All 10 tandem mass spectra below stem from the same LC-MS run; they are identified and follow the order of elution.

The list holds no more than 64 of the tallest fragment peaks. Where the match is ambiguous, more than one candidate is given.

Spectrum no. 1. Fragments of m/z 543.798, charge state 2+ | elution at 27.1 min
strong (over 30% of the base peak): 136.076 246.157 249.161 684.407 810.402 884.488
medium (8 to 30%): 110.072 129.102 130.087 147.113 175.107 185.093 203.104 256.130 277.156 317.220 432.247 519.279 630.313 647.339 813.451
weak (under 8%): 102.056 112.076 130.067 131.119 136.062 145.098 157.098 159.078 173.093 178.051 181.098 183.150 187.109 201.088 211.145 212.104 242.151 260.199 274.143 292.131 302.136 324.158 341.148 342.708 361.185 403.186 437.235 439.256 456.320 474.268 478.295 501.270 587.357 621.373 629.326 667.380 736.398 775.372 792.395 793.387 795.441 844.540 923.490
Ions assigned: 246.157 (y2 +AR), 361.185 (y3 +D), 474.268 (y4 +I), 587.357 (y5 +L), 684.407 (y6 +P), 342.708 (y6(2+)), 813.451 (y7 +E), 884.488 (y8 +A), 203.104 (b2 +TT), 274.143 (b3 +A), 403.186 (b4 +E), 667.380 (y6-17), 795.441 (y7-18), 185.093 (b2-18), 256.130 (b3-18), 175.107 (a2), 302.136 (int. TAE), 439.256 (int. PLID), 102.056 (E immonium)
Potential peptides:
1) TTAEPLIDAR (high, 99%)
Chemical formula: C46H79N13O17 | Calculated monoisotopic mass: 1085.5717 Da

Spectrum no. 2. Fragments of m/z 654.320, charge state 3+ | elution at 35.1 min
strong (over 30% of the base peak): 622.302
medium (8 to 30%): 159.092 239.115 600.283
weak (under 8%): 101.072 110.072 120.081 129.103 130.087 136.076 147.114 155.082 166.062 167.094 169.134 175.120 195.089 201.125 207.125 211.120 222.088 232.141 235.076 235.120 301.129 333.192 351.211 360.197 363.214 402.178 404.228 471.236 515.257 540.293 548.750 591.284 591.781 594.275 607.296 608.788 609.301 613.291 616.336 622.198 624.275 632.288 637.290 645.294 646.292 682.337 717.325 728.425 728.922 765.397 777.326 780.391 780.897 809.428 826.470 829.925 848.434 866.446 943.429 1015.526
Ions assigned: 147.114 (y1 +K), 333.192 (y2 +W), 608.788 (y10(2+)), 682.337 (y11(2+) +F), 780.391 (y13(2+) +PV), 239.115 (b2 +TH), 402.178 (b3 +Y), 129.103 (y1-18), 130.087 (y1-17), 1015.526 (y9-64), 600.283 (y10-17(2+)), 211.120 (a2), 101.072 (Q immonium), 110.072 (H immonium), 120.081 (F immonium), 136.076 (Y immonium), 159.092 (W immonium), 780.897 (y13(2+) iso1)
Potential peptides:
1) THYPVFHQM[+15.9949]EGATIWK (fairly high, 90%)
Chemical formula: C91H129N23O24S | Calculated monoisotopic mass: 1959.9302 Da

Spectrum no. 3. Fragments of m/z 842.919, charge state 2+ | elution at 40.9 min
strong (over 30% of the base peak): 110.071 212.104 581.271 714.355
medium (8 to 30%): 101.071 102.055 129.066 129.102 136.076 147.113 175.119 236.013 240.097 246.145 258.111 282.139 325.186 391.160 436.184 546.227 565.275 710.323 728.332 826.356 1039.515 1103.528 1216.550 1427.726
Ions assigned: 147.113 (y1 +K), 546.227 (y4 +HM[+15.9949]D), 1103.528 (y9), 1427.726 (y12 +PNI), 714.355 (y12(2+)), 258.111 (b2 +EQ), 129.102 (y1-18), 391.160 (y3-18), 240.097 (b2-18), 102.055 (a1), 325.186 (int. PNI), 101.071 (Q immonium), 110.071 (H immonium)
Potential peptides:
1) EQPNITTEILHM[+15.9949]DK (fairly high, 90%)
Chemical formula: C71H117N19O26S | Calculated monoisotopic mass: 1683.8138 Da

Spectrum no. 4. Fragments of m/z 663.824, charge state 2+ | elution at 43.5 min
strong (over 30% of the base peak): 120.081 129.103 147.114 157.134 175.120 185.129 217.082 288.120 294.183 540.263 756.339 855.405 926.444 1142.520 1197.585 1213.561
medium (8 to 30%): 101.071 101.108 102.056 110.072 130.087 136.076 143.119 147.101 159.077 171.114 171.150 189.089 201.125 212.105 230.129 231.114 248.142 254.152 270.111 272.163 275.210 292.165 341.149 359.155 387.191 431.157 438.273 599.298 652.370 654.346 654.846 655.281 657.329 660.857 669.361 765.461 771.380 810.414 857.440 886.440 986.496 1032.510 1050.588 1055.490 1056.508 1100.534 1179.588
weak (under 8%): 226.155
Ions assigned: 175.120 (y1 +R), 540.263 (y4 +SMF), 756.339 (y6 +TD), 855.405 (y7 +V), 926.444 (y8 +A), 1055.490 (y9 +E), 1142.520 (y10 +S), 1213.561 (y11 +A), 185.129 (b2 +IA), 272.163 (b3 +S), 254.152 (b3-18), 654.346 (b7-18), 157.134 (a2), 143.119 (int. AV-28), 159.077 (int. AS), 171.114 (int. AV), 189.089 (int. SE-28), 201.125 (int. VT), 217.082 (int. SE), 270.111 (int. ASE-18), 288.120 (int. ASE), 359.155 (int. ASEA), 387.191 (int. SEAV), 102.056 (E immonium), 120.081 (F immonium)
Potential peptides:
1) IASEAVTDSMFR (high, 99%)
Chemical formula: C56H91N15O20S | Calculated monoisotopic mass: 1325.6286 Da

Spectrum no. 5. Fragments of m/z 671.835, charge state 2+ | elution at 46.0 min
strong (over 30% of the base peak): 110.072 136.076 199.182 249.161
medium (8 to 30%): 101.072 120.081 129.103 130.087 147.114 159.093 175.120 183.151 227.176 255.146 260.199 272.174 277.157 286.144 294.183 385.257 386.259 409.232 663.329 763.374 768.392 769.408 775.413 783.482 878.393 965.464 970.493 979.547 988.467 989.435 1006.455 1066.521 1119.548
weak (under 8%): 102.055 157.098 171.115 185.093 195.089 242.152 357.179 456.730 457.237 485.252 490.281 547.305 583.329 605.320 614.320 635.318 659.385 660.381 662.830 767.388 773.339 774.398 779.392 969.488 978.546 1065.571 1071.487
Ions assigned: 147.114 (y1 +K), 294.183 (y2 +F), 779.392 (y6), 965.464 (y8 +GE), 1066.521 (y9 +T), 277.157 (b2 +LY), 129.103 (y1-18), 130.087 (y1-17), 249.161 (a2), 662.830 (precursor-18(2+)), 663.329 (precursor-17(2+)), 357.179 (int. ENL), 102.055 (E immonium), 120.081 (F immonium), 136.076 (Y immonium)
Potential peptides:
1) LYTGEEENLFK (high, 99%)
Chemical formula: C61H91N13O21 | Calculated monoisotopic mass: 1341.6452 Da

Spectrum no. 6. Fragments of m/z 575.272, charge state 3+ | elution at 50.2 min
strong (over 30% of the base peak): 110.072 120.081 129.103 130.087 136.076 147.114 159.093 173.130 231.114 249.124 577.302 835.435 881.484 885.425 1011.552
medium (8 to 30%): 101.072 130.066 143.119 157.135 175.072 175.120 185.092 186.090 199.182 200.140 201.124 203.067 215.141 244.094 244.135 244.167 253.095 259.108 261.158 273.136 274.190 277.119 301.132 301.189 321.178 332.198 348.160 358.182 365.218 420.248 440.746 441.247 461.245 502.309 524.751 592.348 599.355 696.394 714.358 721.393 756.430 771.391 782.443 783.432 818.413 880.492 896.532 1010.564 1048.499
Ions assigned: 147.114 (y1 +K), 365.218 (y3 +FA), 577.302 (y5 +PD), 714.358 (y6 +H), 771.391 (y7 +G), 885.425 (y8 +N), 1048.499 (y9 +Y), 524.751 (y9(2+)), 277.119 (b2 +EF), 129.103 (y1-18), 130.087 (y1-17), 200.140 (y2-18), 201.124 (y2-17), 259.108 (b2-18), 358.182 (b3-18), 249.124 (a2), 273.136 (int. NW-28), 301.132 (int. NW), 110.072 (H immonium), 120.081 (F immonium), 136.076 (Y immonium), 159.093 (W immonium)
Potential peptides:
1) EFVNWYNGHPDFAK (high, 99%)
Chemical formula: C82H106N20O22 | Calculated monoisotopic mass: 1722.7791 Da
Probably co-isolated: DSINEFLANK/2 at m/z 575.79, with 203.067 (b2), 261.158 (y2), 332.198 (y3), 592.348 (y5), 721.393 (y6), 835.435 (y7)

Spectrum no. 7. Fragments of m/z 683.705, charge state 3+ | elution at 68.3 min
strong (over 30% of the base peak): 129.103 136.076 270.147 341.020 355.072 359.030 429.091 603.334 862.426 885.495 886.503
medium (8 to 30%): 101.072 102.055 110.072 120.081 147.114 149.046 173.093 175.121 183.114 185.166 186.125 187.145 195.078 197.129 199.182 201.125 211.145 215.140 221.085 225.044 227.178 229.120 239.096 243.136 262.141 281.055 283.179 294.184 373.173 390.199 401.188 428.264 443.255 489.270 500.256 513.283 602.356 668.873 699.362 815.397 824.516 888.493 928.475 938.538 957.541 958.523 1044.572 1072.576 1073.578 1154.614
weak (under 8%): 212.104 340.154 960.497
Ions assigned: 147.114 (y1 +K), 262.141 (y2 +D), 390.199 (y3 +Q), 489.270 (y4 +V), 602.356 (y5 +I), 958.523 (y8 +NEL), 668.873 (y11(2+) +HQL), 229.120 (b2 +EV), 129.103 (y1-18), 373.173 (y3-17), 340.154 (b3-18), 960.497 (b8-18), 1073.578 (b9-18), 102.055 (a1), 201.125 (a2), 101.072 (Q immonium), 110.072 (H immonium)
Potential peptides:
1) EVEILEHQLNELIVQDK (high, 99%)
Chemical formula: C90H149N23O31 | Calculated monoisotopic mass: 2048.0790 Da

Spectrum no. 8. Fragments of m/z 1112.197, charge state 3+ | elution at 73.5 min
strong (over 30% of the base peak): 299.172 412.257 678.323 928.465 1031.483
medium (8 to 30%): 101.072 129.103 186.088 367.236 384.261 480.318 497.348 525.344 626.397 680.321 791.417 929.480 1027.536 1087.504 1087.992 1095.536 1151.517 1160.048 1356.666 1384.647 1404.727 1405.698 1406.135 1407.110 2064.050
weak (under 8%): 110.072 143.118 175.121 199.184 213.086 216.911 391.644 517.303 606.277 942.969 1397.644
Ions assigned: 175.121 (y1 +R), 678.323 (y5), 791.417 (y6 +L), 928.465 (y7 +H), 1027.536 (y8 +V), 1404.727 (y11 +FTE), 1031.483 (y17(2+)), 299.172 (b3 +LGQ), 412.257 (b4 +L), 525.344 (b5 +I), 626.397 (b6 +T), 143.118 (a2), 384.261 (a4), 497.348 (a5), 186.088 (int. GQ), 101.072 (Q immonium), 110.072 (H immonium)
Potential peptides:
1) LGQLITEFDQQPEENGMFTEVHLPNYER (fairly high, 90%)
Chemical formula: C147H220N38O49S | Calculated monoisotopic mass: 3333.5612 Da

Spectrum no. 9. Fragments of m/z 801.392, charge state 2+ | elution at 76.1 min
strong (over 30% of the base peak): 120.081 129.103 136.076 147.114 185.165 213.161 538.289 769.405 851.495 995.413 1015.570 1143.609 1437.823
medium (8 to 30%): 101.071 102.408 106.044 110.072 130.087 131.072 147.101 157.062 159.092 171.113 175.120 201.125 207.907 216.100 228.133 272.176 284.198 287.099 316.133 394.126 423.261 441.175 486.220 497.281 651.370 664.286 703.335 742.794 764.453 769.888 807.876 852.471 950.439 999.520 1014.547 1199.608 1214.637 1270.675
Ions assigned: 147.114 (y1 +K), 423.261 (y3 +YI), 538.289 (y4 +D), 651.370 (y5 +L), 764.453 (y6 +L), 851.495 (y7 +S), 1014.547 (y8 +Y), 1143.609 (y9 +E), 1214.637 (y10 +A), 287.099 (b3 +DGN), 129.103 (y1-18), 130.087 (y1-17), 441.175 (b5-18), 136.076 (Y immonium)
Potential peptides:
1) DGNTAEYSLLDYIK (high, 99%)
Chemical formula: C71H108N16O26 | Calculated monoisotopic mass: 1600.7621 Da

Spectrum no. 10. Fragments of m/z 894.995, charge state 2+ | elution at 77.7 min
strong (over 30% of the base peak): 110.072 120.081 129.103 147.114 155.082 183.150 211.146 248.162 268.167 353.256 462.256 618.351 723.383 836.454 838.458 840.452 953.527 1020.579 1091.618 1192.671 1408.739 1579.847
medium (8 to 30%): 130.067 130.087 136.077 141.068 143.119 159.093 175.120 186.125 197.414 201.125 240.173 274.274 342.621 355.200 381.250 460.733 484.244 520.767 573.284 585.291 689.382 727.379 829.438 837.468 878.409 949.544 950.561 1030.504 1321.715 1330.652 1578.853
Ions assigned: 147.114 (y1 +K), 248.162 (y2 +T), 462.256 (y4 +DV), 618.351 (y6 +GV), 689.382 (y7 +A), 836.454 (y8 +F), 949.544 (y9 +I), 1020.579 (y10 +A), 1091.618 (y11 +A), 1192.671 (y12 +T), 1321.715 (y13 +E), 1408.739 (y14 +S), 1578.853 (y16 +GI), 838.458 (y17(2+) +P), 211.146 (b2 +LP), 268.167 (b3 +G), 381.250 (b4 +I), 840.452 (b9), 953.527 (b10 +I), 129.103 (y1-18), 130.087 (y1-17), 829.438 (y17-18(2+)), 183.150 (a2), 240.173 (a3), 353.256 (a4), 155.082 (int. PG), 201.125 (int. IS), 355.200 (int. PGIS), 484.244 (int. PGISE), 585.291 (int. PGISET), 120.081 (F immonium), 1579.847 (y16 iso1)
Potential peptides:
1) LPGISETAAIFAGVDVTK (high, 99%)
Chemical formula: C81H133N19O26 | Calculated monoisotopic mass: 1787.9669 Da

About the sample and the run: Material from Saccharomyces cerevisiae was analysed. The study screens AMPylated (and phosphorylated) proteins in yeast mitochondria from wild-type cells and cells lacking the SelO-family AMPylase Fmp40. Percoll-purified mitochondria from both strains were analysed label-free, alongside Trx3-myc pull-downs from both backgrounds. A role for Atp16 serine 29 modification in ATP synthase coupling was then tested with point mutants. Sample details: material: mitochondria; genotype: fmp40 deletion; method: Orbitrap Exploris 480, DDA positive mode. enzyme=trypsin. Fragmentation: HCD.